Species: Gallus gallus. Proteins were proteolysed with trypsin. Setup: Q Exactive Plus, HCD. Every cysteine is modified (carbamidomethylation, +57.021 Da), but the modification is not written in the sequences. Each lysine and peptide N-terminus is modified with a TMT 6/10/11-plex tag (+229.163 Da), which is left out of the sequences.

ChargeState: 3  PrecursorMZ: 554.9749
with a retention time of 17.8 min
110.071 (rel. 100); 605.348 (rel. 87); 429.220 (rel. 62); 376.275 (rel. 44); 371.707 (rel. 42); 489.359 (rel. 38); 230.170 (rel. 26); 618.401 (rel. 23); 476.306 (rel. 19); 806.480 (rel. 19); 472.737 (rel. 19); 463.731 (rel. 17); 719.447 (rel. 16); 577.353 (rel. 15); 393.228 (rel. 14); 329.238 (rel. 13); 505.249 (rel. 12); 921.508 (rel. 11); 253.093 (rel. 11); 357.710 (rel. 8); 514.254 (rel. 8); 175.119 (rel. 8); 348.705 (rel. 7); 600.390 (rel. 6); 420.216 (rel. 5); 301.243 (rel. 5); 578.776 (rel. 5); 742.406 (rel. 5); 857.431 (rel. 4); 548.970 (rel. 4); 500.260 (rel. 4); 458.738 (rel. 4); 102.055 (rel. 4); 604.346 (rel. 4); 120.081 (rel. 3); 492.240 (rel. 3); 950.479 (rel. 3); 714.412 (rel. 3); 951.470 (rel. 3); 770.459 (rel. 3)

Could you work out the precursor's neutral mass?
Applying (m/z − 1.00728) × 3 yields 1661.903 Da.

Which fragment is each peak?
376.28 -> y1 +K, 489.36 -> y2 +L, 618.40 -> y3 +E, 719.45 -> y4 +T, 806.48 -> y5 +S, 921.51 -> y6 +D, 329.24 -> b1 +V, 476.31 -> b2 +F, 605.35 -> b3 +E, 742.41 -> b4 +H, 371.71 -> b4^2, 857.43 -> b5 +D, 429.22 -> b5^2, 472.74 -> b6^2 +S, 600.39 -> y3-H2O, 420.22 -> b5-H2O^2, 463.73 -> b6-H2O^2, 514.25 -> b7-H2O^2, 578.78 -> b8-H2O^2, 301.24 -> a1, 577.35 -> a3, 714.41 -> a4, 548.97 -> parent-H2O^3, 253.09 -> internal HD, 102.06 -> imm E, 110.07 -> imm H, 120.08 -> imm F, 230.17 -> whole tag

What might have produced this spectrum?
1. VFEHDSTELK | firm

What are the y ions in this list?
y1, y2, y3, y4, y5 and y6.